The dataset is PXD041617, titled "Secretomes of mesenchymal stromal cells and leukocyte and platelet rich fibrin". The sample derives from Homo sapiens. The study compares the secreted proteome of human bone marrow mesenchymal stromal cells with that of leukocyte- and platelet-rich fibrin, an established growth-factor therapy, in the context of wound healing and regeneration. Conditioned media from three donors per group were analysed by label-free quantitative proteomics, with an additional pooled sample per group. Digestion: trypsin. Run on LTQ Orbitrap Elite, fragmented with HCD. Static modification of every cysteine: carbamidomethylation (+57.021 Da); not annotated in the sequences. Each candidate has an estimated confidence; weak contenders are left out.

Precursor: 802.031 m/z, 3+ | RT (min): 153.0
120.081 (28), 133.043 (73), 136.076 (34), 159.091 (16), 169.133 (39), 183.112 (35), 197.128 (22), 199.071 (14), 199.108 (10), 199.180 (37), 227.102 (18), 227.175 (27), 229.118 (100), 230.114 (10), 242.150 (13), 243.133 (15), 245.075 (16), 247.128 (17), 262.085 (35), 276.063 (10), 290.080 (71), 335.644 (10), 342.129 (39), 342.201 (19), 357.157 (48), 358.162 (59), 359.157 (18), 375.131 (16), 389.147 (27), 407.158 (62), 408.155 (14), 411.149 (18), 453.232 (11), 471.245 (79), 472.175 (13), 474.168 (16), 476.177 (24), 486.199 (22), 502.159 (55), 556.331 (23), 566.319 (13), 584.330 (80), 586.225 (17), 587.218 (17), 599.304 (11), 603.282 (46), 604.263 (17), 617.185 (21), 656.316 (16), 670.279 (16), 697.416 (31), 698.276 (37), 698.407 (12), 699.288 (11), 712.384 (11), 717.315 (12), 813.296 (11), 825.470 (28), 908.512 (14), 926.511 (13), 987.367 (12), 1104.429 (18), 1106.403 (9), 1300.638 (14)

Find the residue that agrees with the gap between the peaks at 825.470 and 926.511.
Gap of 101.041 observed, consistent with residue mass 101.048 for threonine (T).

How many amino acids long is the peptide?
It has 20 residues.

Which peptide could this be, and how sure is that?
ILDELLQTCVDPEDCPVCEV
Reliability: 0.99
Close rivals: none in contention

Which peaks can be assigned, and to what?
133.04 = Imm-C(cam) | 199.18 = a2 | 227.18 = b2 | 229.12 = y2-H2O | 247.13 = y2 | 342.13 = int(DPE) | 342.20 = b3 | 357.16 = int(CPV) | 358.16 = int(LDE) | 375.13 = int(CVD) | 389.15 = y3-H2O | 407.16 = y3 | 453.23 = b4-H2O | 471.25 = b4 | 476.18 = int(TCVD) | 486.20 = int(PVCE) | 502.16 = int(PEDC) | 556.33 = a5 | 566.32 = b5-H2O | 584.33 = b5 | 603.28 = y5 | 697.42 = b6 | 698.28 = int(PEDCPV) | 825.47 = b7 | 908.51 = b8-H2O | 926.51 = b8 | 1104.43 = y9 | 1300.64 = b11

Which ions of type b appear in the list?
b2, b3, b4, b5, b6, b7, b8 and b11.

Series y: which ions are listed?
y2, y3, y5 and y9.